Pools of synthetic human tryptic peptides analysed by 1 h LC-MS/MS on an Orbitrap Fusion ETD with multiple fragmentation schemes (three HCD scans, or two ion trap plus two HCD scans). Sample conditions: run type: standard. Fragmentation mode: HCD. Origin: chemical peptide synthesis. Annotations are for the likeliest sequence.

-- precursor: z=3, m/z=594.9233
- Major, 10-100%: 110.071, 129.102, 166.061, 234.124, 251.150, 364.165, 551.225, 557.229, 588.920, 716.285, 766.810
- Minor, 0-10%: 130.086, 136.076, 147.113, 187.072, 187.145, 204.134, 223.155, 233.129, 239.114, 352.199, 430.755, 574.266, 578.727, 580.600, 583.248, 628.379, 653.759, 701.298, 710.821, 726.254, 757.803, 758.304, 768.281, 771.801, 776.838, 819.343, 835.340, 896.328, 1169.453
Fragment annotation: imm H (110.071), y1-H2O (129.102), y1-NH3 (130.086), imm Y (136.076), y1 (147.113), internal GE (187.072), y2 (204.134), a2 (223.155), internal HT (239.114), b2 (251.150), b3 (352.199), y3 (364.165), y14³⁺ (557.229), precursor-H2O³⁺ (588.920), b12-H2O²⁺ (701.298), y12²⁺ (716.285), y6 (726.254), y13-H2O²⁺ (757.803), y13-H2O²⁺ isotope (758.304), y13²⁺ (766.810), y14²⁺ (835.340)
First choice: IHTGERAYEC[Carbamidomethyl]SDC[Carbamidomethyl]GK
ID confidence: very high
Modifications: carbamidomethylation on C10 and carbamidomethylation on C13
Elemental formula: C71H111N23O27S2
Precursor mass error: +1.1 ppm
Explained intensity: 75%
Bonds covered: 7 of 14
Neutral mass: 1781.748 Da
Residues the ladder does not order: G4-E9, C10-D12